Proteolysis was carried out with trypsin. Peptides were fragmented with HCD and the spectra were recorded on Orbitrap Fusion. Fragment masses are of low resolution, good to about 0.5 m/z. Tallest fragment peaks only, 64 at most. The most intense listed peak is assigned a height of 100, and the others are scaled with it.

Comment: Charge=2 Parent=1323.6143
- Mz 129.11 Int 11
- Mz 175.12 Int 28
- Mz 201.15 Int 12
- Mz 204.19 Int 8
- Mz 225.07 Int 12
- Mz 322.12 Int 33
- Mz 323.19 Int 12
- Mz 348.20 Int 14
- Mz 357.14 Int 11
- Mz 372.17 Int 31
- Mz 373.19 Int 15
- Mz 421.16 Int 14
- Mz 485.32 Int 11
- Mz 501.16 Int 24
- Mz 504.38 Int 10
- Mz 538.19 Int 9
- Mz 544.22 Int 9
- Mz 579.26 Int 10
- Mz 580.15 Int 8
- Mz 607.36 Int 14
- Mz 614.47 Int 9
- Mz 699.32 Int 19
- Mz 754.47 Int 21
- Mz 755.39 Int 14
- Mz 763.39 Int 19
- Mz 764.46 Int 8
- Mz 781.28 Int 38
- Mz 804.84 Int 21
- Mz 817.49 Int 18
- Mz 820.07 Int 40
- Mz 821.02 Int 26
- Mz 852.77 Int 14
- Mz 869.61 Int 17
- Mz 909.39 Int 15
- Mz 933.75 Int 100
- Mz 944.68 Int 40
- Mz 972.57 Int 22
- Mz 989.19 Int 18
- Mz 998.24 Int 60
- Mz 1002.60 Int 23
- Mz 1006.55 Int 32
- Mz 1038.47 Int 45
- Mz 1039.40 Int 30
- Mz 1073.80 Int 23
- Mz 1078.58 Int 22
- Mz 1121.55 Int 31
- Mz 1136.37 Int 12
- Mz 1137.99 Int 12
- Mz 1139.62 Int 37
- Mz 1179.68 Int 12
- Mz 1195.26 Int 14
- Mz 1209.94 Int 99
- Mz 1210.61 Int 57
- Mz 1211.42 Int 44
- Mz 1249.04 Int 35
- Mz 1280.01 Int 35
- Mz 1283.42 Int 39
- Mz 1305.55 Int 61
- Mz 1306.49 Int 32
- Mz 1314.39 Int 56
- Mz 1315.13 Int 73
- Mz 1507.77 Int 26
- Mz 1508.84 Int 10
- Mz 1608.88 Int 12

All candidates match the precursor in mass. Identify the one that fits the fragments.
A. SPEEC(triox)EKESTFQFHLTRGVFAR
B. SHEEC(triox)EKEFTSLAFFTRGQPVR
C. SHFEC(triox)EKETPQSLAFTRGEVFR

Choice C, SHFEC(triox)EKETPQSLAFTRGEVFR. b and y ions matched: 3 for A, 6 for B and 24 for C.

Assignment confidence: fairly confident, 85%
Fragment annotation: 175.12 [y(1)] | 225.07 [b(2)] | 322.12 [y(2)] | 372.17 [b(3)] | 421.16 [y(3)] | 501.16 [b(4)] | 607.36 [y(5)] | 754.47 [y(13) 2+] | 763.39 [y(6)] | 764.46 [y(6) iso1] | 781.28 [b(6)] | 804.84 [y(14) 2+] | 869.61 [y(15) 2+] | 909.39 [b(7)] | 933.75 [y(16) 2+] | 989.19 [y(17)-H2O 2+] | 998.24 [y(17) 2+] | 1038.47 [b(8)] | 1039.40 [b(8) iso1] | 1073.80 [y(18) 2+] | 1137.99 [y(19) 2+] | 1139.62 [b(9)] | 1280.01 [y(21) 2+] | 1314.39 [p-H2O 2+] | 1507.77 [y(13)] | 1508.84 [y(13) iso1] | 1608.88 [y(14)]